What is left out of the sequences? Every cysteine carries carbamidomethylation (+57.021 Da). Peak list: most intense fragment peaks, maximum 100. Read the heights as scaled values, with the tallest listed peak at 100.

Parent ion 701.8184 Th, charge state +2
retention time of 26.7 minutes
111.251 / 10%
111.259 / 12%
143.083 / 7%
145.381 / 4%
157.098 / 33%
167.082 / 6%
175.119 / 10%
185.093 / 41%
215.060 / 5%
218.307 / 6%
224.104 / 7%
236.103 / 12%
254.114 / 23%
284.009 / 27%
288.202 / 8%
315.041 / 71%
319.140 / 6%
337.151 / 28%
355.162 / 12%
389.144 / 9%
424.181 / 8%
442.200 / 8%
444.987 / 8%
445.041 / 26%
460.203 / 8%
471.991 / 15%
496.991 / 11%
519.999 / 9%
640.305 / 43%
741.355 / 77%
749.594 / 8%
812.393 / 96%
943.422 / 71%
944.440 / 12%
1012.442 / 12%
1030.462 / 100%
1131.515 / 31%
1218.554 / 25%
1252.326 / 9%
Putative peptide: SPSTSMATSSQYR
Match probability: 0.99
Other candidates: none
Mods: none; Calculated monoisotopic mass: 1401.6194 Da; Protein match: Cyclin-dependent kinase 2-associated protein 1 (CDK2AP1, O14519); Residues: 24-36
Fragment assignments: 1030.462 y9, 812.393 y7, 741.355 y6, 943.422 y8, 640.305 y5, 185.093 b2, 157.098 a2, 1131.515 y10, 1218.554 y11, 254.114 b3-H2O, 355.162 b4-H2O, 1012.442 y9-H2O, 175.119 y1, 460.203 b5, 442.200 b5-H2O, 167.082 b2-H2O

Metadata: The sample comes from Homo sapiens. The fragments were produced by HCD.